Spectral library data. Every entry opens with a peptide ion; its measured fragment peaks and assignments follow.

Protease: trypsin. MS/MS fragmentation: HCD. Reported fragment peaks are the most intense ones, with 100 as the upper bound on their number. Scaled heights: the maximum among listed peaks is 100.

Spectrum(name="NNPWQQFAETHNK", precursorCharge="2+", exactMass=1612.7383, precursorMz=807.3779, mz=[101.071,110.071,115.050,120.080,125.071,129.102,130.065,136.076,141.066,147.113,159.092,186.087,193.097,212.066,226.119,227.276,229.093,239.114,240.098,244.129,252.110,256.145,257.125,261.156,283.141,284.140,294.124,298.119,298.150,301.167,309.119,315.145,326.146,353.159,381.158,381.188,384.202,387.166,398.182,398.215,409.151,412.198,415.209,429.225,443.204,458.205,467.204,484.230,495.198,499.262,512.224,512.268,526.240,534.249,540.256,542.763,543.256,586.262,610.294,620.285,623.255,627.779,628.306,636.294,644.806,682.312,684.330,684.821,687.325,693.333,699.342,700.302,718.316,733.335,741.344,741.843,750.354,758.359,825.352,828.396,829.376,846.412,887.401,939.413,956.452,957.443,974.469,988.451,1067.492,1068.476,1084.518,1085.501,1102.527,1216.623,1253.576,1271.573,1288.606,1301.650,1368.637,1385.659], rel_int=[4,21,27,5,20,8,6,15,4,8,28,26,7,4,5,26,41,9,4,8,9,80,7,39,4,79,4,7,6,12,8,13,26,5,5,8,5,6,10,42,5,67,4,6,4,6,11,8,8,46,11,4,7,4,20,9,10,4,7,5,4,5,26,10,14,4,4,23,9,100,45,5,6,4,5,5,6,6,4,7,5,61,7,9,19,50,59,4,13,11,16,66,61,6,7,8,39,5,7,40], assignment=["immonium Q","immonium H","","immonium F","","y1-H2O","","","","y1","immonium W","","","b2-NH3","","","b2","int TH","","y2-NH3","int HN","int PW-CO","int QQ","y2","","int PW","","","a3","","b3-NH3","int WQ","b3","int THN","","y3-NH3","","","int NPW","y3","","int PWQ","","","int WQQ","","","a4","b4-NH3","y4","b4","","int NPWQ","","int PWQQ","y9-H2O 2+","y9-NH3 2+","","y5-H2O","","b5-NH3","","y5","y10-NH3 2+","y10 2+","y6-NH3","y11-H2O 2+","y11-NH3 2+","int PWQQF","y11 2+","y6","","","","y12-H2O 2+","y12-NH3 2+","y12 2+","int PWQQFA","","y7-H2O","y7-NH3","y7","","","y8-H2O","y8-NH3","y8","","","","y9-H2O","y9-NH3","y9","","","y10-NH3","y10","","y11-NH3","y11"])
Conf.: confident